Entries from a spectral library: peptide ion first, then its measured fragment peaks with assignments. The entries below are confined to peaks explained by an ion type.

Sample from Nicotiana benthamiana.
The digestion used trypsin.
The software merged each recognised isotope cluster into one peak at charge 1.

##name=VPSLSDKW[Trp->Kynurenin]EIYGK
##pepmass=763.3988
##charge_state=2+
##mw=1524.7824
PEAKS
129.102 <18.4> [y(1)-H2O]
130.086 <4.9> [y(1)-NH3]
136.076 <14.8> [immonium Y]
147.113 <13.6> [y(1)]
157.097 <3.9> [internal PS-CO]
167.081 <3.5> [internal PS-H2O]
169.133 <19.1> [a(2)]
173.128 <4.2> [internal SL-CO]
185.092 <12.5> [internal PS]
186.124 <10.1> [y(2)-H2O]
197.128 <17.9> [b(2)]
201.123 <3.9> [internal SL]
204.134 <36.5> [y(2)]
266.150 <5.5> [b(3)-H2O]
280.165 <8.0> [internal PSL-H2O]
284.160 <9.3> [b(3)]
298.176 <6.5> [internal PSL]
367.197 <38.6> [y(3)]
369.249 <5.1> [a(4)]
379.233 <3.3> [b(4)-H2O]
385.208 <2.8> [internal PSLS]
397.244 <2.9> [b(4)]
480.281 <9.0> [y(4)]
500.235 <6.1> [internal PSLSD]
609.323 <4.8> [y(5)]
628.330 <2.4> [internal PSLSDK]
727.397 <3.1> [b(7)]
782.371 <2.3> [y(6)-NH3]
799.398 <10.7> [y(6)]
927.493 <11.4> [y(7)]
1042.520 <11.5> [y(8)]
1046.515 <8.0> [b(9)]
1129.552 <32.9> [y(9)]
1159.599 <11.0> [b(10)]
1242.635 <19.6> [y(10)]
1311.659 <6.2> [y(11)-H2O]
1322.663 <5.0> [b(11)]
1329.668 <43.0> [y(11)]
1408.711 <9.1> [y(12)-H2O]
1426.721 <100.0> [y(12)]
1525.789 <59.9> [precursor]
Estimated confidence: very likely, 90%